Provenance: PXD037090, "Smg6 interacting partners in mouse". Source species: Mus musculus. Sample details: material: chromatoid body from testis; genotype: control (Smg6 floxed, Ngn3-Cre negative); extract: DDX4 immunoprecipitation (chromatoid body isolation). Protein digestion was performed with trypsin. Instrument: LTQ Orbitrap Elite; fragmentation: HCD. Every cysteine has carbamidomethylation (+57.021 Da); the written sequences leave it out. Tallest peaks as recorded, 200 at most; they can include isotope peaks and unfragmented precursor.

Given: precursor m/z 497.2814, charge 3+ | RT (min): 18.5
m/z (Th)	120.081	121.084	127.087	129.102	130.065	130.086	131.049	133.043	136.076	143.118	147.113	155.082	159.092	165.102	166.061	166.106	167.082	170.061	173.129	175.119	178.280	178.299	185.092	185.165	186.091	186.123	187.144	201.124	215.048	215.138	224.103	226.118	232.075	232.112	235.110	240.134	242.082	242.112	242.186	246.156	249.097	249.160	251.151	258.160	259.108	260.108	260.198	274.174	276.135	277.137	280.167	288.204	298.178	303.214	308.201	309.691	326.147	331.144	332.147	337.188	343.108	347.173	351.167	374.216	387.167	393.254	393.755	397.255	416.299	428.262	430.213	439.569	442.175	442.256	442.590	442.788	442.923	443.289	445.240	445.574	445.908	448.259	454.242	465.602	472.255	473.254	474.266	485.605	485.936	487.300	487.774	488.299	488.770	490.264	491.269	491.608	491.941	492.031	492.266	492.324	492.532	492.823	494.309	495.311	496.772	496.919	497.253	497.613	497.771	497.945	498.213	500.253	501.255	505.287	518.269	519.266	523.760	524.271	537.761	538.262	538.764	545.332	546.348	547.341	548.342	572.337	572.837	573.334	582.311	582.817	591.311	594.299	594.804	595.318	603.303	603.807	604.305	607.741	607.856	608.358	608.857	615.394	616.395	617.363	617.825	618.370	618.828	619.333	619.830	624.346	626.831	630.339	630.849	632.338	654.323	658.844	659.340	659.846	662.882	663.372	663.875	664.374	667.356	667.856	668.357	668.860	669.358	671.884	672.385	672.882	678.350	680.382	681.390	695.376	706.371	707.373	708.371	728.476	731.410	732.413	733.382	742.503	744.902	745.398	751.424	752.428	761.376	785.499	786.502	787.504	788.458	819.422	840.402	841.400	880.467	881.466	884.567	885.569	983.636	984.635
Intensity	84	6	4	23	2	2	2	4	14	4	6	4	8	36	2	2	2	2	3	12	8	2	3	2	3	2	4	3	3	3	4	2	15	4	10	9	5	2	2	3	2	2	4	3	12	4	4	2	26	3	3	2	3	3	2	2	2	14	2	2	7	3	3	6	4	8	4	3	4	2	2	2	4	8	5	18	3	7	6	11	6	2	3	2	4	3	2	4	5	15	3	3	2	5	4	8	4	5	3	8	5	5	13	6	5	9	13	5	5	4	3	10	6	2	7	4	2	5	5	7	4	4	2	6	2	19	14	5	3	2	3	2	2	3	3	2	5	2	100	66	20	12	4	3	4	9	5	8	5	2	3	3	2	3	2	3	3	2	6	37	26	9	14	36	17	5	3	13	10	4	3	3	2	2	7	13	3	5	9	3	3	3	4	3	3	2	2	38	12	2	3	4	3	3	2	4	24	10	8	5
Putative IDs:
#1 FQACVVGLKLQAR (prob. 0.99)
Theoretical neutral mass: 1488.8235 Da
Error: -0.8 ppm
Explained intensity: 50%
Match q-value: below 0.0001
Protein match: Tudor domain-containing protein 1 (Tdrd1, Q99MV1)
Organism: Mus musculus
Precursor neutral mass: 1488.822 Da
Peak annotations:
immonium F	120.081
immonium F isotope	121.084
immonium C(cam)	133.043
y1	175.119
AC internal	232.075
CV-CO internal	232.112
LK internal	242.186
y2	246.156
b2-NH3	259.108
CV internal	260.108
b2	276.135
b2 isotope	277.137
y5 2+	308.201
ACV internal	331.144
ACV internal isotope	332.147
b3	347.173
y3	374.216
y7 2+	393.254
y7 2+ isotope	393.755
ACVV internal	430.213
y8 2+	442.788
y8 2+ isotope	443.289
y12 3+	448.259
y4	487.300
y4 isotope	488.299
precursor-NH3 3+	491.608
precursor-NH3 3+ isotope	491.941
y9 2+	492.324
y9 2+ isotope	492.823
y10 2+	572.337
y10 2+ isotope	572.837
y10 2+ 2nd isotope	573.334
y11 2+	607.856
y11 2+ isotope	608.358
y11 2+ 2nd isotope	608.857
y5	615.394
y5 isotope	616.395
y12-NH3 2+	663.372
y12-NH3 2+ isotope	663.875
y12-NH3 2+ 2nd isotope	664.374
y12 2+	671.884
y12 2+ isotope	672.385
y12 2+ 2nd isotope	672.882
y6	728.476
y7	785.499
y7 isotope	786.502
y7 2nd isotope	787.504
y8	884.567
y8 isotope	885.569
y9	983.636
y9 isotope	984.635
Probable second peptide in the scan: YGPSLMPGGNKEAWPHIK (4+), giving y1 147.113, y2 260.198, y3 397.255, y4 494.309, y6 751.424, y7 880.467